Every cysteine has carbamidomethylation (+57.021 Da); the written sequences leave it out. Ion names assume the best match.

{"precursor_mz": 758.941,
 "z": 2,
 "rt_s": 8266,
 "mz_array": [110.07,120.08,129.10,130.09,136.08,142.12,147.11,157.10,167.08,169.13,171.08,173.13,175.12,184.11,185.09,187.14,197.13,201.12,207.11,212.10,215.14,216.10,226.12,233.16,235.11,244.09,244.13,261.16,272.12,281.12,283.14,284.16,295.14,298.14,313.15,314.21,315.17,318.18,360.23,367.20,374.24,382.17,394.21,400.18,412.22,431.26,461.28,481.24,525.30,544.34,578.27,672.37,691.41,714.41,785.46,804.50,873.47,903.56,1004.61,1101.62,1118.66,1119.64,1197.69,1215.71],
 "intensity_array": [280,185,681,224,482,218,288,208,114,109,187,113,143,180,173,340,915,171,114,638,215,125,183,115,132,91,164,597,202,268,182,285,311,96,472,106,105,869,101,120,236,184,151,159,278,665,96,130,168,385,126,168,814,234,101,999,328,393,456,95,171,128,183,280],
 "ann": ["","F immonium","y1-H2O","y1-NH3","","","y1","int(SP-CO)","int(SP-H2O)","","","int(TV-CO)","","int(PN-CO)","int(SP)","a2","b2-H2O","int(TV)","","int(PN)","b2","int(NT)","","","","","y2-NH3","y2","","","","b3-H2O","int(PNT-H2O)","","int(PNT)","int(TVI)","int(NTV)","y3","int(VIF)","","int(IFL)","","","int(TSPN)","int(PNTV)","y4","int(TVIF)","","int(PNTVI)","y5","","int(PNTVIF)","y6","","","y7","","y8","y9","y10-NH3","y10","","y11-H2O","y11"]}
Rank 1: LTSPNTVIFLIGNK
Estimated confidence: 0.99
Also possible: n/a
Elemental formula: C70H117N17O20
Share of listed intensity explained: 75%
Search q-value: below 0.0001
Species: Schistosoma mansoni
Observed mass: 1515.867 Da
Residues the ladder does not order: L1-T2

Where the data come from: Sample from Schistosoma mansoni. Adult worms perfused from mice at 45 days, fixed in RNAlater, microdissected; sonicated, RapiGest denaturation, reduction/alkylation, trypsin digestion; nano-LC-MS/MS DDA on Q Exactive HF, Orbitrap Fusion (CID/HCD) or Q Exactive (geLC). Conditions of this sample: material: male head; time: adult, 45 days after mouse infection; sex: male. Digestion: trypsin.